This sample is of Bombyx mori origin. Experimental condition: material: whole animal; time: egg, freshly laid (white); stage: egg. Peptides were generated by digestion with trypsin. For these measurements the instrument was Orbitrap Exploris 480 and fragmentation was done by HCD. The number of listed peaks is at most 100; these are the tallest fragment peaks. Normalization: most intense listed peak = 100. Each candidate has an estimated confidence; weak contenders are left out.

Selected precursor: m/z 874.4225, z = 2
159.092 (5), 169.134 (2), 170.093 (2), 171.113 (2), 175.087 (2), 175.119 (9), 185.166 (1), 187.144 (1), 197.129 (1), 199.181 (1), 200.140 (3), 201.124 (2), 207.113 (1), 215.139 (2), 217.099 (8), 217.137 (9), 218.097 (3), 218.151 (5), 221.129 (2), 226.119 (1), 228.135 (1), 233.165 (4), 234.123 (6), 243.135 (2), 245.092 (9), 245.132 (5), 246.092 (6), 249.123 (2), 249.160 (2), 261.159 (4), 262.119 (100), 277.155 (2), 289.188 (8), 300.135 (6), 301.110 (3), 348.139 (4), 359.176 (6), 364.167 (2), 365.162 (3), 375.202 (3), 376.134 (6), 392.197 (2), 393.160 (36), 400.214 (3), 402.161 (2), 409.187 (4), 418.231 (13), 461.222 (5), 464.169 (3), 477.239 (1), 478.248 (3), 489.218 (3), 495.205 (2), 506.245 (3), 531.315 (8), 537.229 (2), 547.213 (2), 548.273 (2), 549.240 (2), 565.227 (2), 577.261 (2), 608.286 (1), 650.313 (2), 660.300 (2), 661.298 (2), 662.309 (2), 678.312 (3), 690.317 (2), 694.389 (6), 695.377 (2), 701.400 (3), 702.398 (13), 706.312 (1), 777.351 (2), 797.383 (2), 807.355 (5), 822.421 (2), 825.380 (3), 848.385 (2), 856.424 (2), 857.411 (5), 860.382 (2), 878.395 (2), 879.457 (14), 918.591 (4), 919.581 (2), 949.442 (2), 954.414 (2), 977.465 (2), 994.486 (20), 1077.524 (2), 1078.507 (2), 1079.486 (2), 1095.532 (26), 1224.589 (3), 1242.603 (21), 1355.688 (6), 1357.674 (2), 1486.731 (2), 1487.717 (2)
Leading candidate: FNMLFTN(deam)GQYIEAAK - 99%
Mass error: +1.0 ppm | Share of listed intensity explained: 69% | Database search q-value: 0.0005 | Taxon: Bombyx mori | Precursor neutral mass: 1746.830 Da
Interpreted peaks:
y2	218.151
y3	289.188
y4	418.231
y5	531.315
y8	879.457
y9	994.486
y10	1095.532
y10++	548.273
y11	1242.603
y12	1355.688
y13	1486.731
b2	262.119
b3	393.160
b4	506.245
y2-H2O	200.140
y2-NH3	201.124
y9-NH3	977.465
y10-H2O	1077.524
y10-NH3	1078.507
y11-H2O	1224.589
b2-NH3	245.092
b3-NH3	376.134
b4-NH3	489.218
a2	234.123
a3	365.162
a4	478.248
IE-CO internal	215.139
ML-CO internal	217.137
NM-CO internal	218.097
FT-CO internal	221.129
LF-CO internal	233.165
IE internal	243.135
ML internal	245.132
NM internal	246.092
FT internal	249.123
YI-CO internal	249.160
LF internal	261.159
YI internal	277.155
NML internal	359.176
TN(deam)GQ internal	402.161
LFTN(deam) internal	477.239